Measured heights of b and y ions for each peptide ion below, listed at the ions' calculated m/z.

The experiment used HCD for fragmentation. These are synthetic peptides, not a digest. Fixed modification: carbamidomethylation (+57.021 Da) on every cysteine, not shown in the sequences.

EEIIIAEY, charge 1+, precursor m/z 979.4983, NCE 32
182.081	30 "y1"
259.092	589 "b2"
311.124	30 "y2"
372.177	999 "b3"
382.161	30 "y3"
485.261	420 "b4"
495.245	50 "y4"
598.345	60 "b5"
669.382	40 "b6"

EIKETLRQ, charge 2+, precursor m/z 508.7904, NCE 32
147.076	80 "y1"
303.178	70 "y2"
371.229	30 "b3"
387.727	519 "y6^2"
416.262	80 "y3"
435.756	170 "b7^2"
444.269	100 "y7^2"
517.309	599 "y4"
646.352	999 "y5"
774.447	749 "y6"

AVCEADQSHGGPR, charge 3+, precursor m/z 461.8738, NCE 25
171.113	130 "b2"
262.140	10 "y5^2"
329.193	10 "y3"
331.143	40 "b3"
369.686	20 "y7^2"
386.215	50 "y4"
427.199	60 "y8^2"
462.718	200 "y9^2"
523.274	30 "y5"
527.239	200 "y10^2"
607.254	999 "y11^2"
610.306	30 "y6"
656.789	20 "y12^2"
738.364	30 "y7"
853.391	30 "y8"
924.428	40 "y9"

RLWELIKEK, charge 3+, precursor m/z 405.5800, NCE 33
147.113	270 "y1"
228.640	50 "b3^2"
259.171	20 "y4^2"
270.192	260 "b2"
276.155	270 "y2"
315.713	50 "y5^2"
404.250	400 "y3"
406.245	30 "b6^2"
456.272	500 "b3"
517.334	250 "y4"
534.814	30 "b8^2"
585.314	999 "b4"
630.419	120 "y5"
698.398	310 "b5"
759.461	30 "y6"
811.482	80 "b6"
939.577	10 "b7"

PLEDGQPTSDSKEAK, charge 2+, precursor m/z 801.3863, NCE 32
147.113	70 "y1"
211.144	330 "b2"
218.150	130 "y2"
340.187	230 "b3"
347.193	60 "y3"
455.214	270 "b4"
475.287	30 "y4"
481.743	30 "y9^2"
512.235	50 "b5"
562.320	190 "y5"
640.294	210 "b6"
677.346	40 "y6"
692.815	30 "b13^2"
696.318	30 "y13^2"
728.334	20 "b14^2"
737.346	50 "b7"
752.860	30 "y14^2"
764.378	80 "y7"
865.426	50 "y8"
962.479	999 "y9"
1040.453	30 "b10"
1147.559	170 "y11"
1262.586	140 "y12"
1384.623	30 "b13"
1391.629	140 "y13"
1504.713	20 "y14"

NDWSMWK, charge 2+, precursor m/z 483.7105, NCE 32
147.113	330 "y1"
230.077	390 "b2"
333.192	819 "y2"
369.176	20 "y5^2"
416.156	100 "b3"
464.233	240 "y3"
503.188	40 "b4"
551.265	999 "y4"
737.344	579 "y5"
852.371	220 "y6"

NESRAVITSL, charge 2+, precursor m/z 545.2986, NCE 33
132.102	450 "y1"
219.134	999 "y2"
244.093	110 "b2"
279.635	40 "b5^2"
320.182	150 "y3"
329.169	110 "b6^2"
385.711	30 "b7^2"
433.266	20 "y4"
436.235	60 "b8^2"
487.226	90 "b4"
558.263	190 "b5"
657.331	969 "b6"
759.472	20 "y7"
770.416	979 "b7"
846.504	210 "y8"
871.463	490 "b8"
958.495	210 "b9"
975.547	20 "y9"

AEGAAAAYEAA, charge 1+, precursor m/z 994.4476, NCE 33
161.092	50 "y2"
201.087	230 "b2"
258.108	460 "b3"
290.135	60 "y3"
329.146	460 "b4"
400.183	679 "b5"
471.220	999 "b6"
524.235	260 "y5"
542.257	519 "b7"
595.272	20 "y6"
705.320	180 "b8"
834.363	110 "b9"
905.400	40 "b10"

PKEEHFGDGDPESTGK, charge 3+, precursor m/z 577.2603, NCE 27
147.113	60 "y1"
204.134	90 "y2"
226.155	130 "b2"
305.182	50 "y3"
309.658	190 "y6^2"
311.153	170 "b5^2"
355.198	30 "b3"
367.172	20 "y7^2"
384.687	350 "b6^2"
392.214	100 "y4"
413.198	110 "b7^2"
470.712	290 "b8^2"
484.240	20 "b4"
499.222	50 "b9^2"
521.257	30 "y5"
555.241	170 "y11^2"
556.736	999 "b10^2"
605.262	30 "b11^2"
618.309	849 "y6"
621.299	210 "b5"
623.770	100 "y12^2"
669.784	100 "b12^2"
688.292	60 "y13^2"
713.299	50 "b13^2"
733.336	50 "y7"
752.813	539 "y14^2"
763.823	20 "b14^2"
768.367	20 "b6"
790.358	190 "y8"
792.334	50 "b15^2"
816.860	490 "y15^2"
905.385	110 "y9"
940.416	20 "b8"
962.406	360 "y10"
1109.475	80 "y11"
1112.464	90 "b10"

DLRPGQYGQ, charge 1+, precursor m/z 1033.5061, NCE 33
147.076	10 "y1"
204.098	10 "y2"
229.118	30 "b2"
367.161	30 "y3"
385.219	270 "b3"
495.220	10 "y4"
539.294	20 "b5"
649.294	440 "y6"
667.352	20 "b6"
805.395	50 "y7"
830.416	20 "b7"
887.437	50 "b8"
918.479	999 "y8"

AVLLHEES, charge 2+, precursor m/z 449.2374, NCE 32
106.050	220 "y1"
171.113	699 "b2"
284.197	70 "b3"
364.135	30 "y3"
364.185	20 "y6^2"
501.194	999 "y4"
534.340	40 "b5"
614.278	320 "y5"
663.382	50 "b6"
727.362	649 "y6"
826.430	40 "y7"

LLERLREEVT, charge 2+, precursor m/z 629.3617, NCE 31
120.066	260 "y1"
219.134	80 "y2"
227.175	100 "b2"
391.256	140 "b6^2"
451.756	320 "y7^2"
455.777	160 "b7^2"
520.298	999 "b8^2"
569.833	340 "b9^2"
746.404	90 "y6"

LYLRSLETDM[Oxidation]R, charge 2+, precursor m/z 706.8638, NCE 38
175.119	197 "y1"
277.155	229 "b2"
322.154	328 "y2"
390.239	16 "b3"
546.340	98 "b4"
633.372	33 "b5"
746.456	33 "b6"
867.388	16 "y7"
875.499	164 "b7"
976.546	49 "b8"
1091.573	999 "b9"